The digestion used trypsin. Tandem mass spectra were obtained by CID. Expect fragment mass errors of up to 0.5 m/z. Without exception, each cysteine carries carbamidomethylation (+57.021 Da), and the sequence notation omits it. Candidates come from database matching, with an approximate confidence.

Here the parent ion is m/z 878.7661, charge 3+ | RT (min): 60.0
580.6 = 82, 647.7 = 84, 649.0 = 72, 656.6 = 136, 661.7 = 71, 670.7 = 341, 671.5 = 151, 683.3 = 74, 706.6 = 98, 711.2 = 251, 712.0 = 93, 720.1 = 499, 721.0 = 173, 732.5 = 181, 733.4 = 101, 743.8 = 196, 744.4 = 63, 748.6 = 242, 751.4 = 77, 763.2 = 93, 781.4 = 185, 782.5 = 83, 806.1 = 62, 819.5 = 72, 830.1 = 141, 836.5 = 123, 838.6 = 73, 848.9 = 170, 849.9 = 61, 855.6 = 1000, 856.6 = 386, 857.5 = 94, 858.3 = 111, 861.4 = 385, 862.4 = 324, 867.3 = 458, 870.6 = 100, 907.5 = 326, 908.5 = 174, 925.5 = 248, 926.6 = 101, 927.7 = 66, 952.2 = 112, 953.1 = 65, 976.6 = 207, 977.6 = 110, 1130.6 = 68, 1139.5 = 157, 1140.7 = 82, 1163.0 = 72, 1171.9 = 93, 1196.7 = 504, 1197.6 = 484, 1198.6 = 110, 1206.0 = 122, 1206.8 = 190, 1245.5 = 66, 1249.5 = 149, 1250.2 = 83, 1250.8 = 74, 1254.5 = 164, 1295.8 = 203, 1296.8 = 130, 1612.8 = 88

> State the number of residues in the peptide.
Residues: 25.

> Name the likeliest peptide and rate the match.
1. HSTSRLVGSPPGYVGYDEGGQLTEK (prob. 0.99)

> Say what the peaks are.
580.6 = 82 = ?, 647.7 = 84 = ?, 649.0 = 72 = ?, 656.6 = 136 = ?, 661.7 = 71 = ?, 670.7 = 341 = b13^2, 671.5 = 151 = ?, 683.3 = 74 = ?, 706.6 = 98 = ?, 711.2 = 251 = b14-18^2, 712.0 = 93 = ?, 720.1 = 499 = b14^2, 721.0 = 173 = ?, 732.5 = 181 = y7, 733.4 = 101 = y7 isotope, 743.8 = 196 = ?, 744.4 = 63 = ?, 748.6 = 242 = b15^2, 751.4 = 77 = ?, 763.2 = 93 = ?, 781.4 = 185 = b7, 782.5 = 83 = b7 isotope, 806.1 = 62 = ?, 819.5 = 72 = ?, 830.1 = 141 = b16^2, 836.5 = 123 = ?, 838.6 = 73 = b8, 848.9 = 170 = ?, 849.9 = 61 = ?, 855.6 = 1000 = y16^2, 856.6 = 386 = ?, 857.5 = 94 = ?, 858.3 = 111 = ?, 861.4 = 385 = y8, 862.4 = 324 = ?, 867.3 = 458 = ?, 870.6 = 100 = ?, 907.5 = 326 = b9-18, 908.5 = 174 = ?, 925.5 = 248 = b9, 926.6 = 101 = b9 isotope, 927.7 = 66 = ?, 952.2 = 112 = b18^2, 953.1 = 65 = ?, 976.6 = 207 = y9, 977.6 = 110 = y9 isotope, 1130.6 = 68 = ?, 1139.5 = 157 = y10, 1140.7 = 82 = y10 isotope, 1163.0 = 72 = ?, 1171.9 = 93 = ?, 1196.7 = 504 = y11, 1197.6 = 484 = ?, 1198.6 = 110 = ?, 1206.0 = 122 = y23^2, 1206.8 = 190 = ?, 1245.5 = 66 = ?, 1249.5 = 149 = y24^2, 1250.2 = 83 = ?, 1250.8 = 74 = ?, 1254.5 = 164 = ?, 1295.8 = 203 = y12, 1296.8 = 130 = y12 isotope, 1612.8 = 88 = y15

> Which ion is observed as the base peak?
m/z 855.6, ion y16^2, the last 16 residues (PPGYVGYDEGGQLTEK), charge 2+.

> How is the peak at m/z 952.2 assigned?
m/z 952.2 is assigned as b18^2, that is, the first 18 residues (HSTSRLVGSPPGYVGYDE), charge 2+.

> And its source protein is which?
Negative regulator of genetic competence ClpC/MecB (clpC, P37571), residues 581 to 605.